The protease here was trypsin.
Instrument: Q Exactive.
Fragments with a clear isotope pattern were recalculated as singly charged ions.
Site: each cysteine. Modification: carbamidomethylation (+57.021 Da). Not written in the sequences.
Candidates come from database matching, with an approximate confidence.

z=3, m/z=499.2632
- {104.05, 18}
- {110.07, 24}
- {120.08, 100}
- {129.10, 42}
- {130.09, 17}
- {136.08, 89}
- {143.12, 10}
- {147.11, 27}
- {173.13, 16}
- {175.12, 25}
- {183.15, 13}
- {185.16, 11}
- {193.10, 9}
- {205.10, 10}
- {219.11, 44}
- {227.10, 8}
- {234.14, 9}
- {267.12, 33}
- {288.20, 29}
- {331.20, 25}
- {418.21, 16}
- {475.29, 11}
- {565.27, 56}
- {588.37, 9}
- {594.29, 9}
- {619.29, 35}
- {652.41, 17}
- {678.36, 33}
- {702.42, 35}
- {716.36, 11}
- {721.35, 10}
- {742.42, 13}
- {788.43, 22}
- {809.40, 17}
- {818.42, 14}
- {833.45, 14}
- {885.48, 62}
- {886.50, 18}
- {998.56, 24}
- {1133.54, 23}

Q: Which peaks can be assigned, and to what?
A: [(175.12, "y1"), (418.21, "y3"), (565.27, "y4"), (678.36, "y5"), (809.40, "y6"), (129.10, "b2^2"), (818.42, "b7"), (104.05, "imm(M)"), (120.08, "imm(F)")]

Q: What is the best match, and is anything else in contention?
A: KKGFPEMLFQDR (confident, 99%)

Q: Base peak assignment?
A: Ion imm(F) is the peak at m/z 120.08: the immonium ion of phenylalanine.

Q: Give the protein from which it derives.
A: Lysozyme (NEMVEDRAFT_v1g242983, A7S5E7), residues 63 to 74.

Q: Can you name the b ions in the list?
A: b2 and b7.

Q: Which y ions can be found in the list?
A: y1, y3, y4, y5 and y6.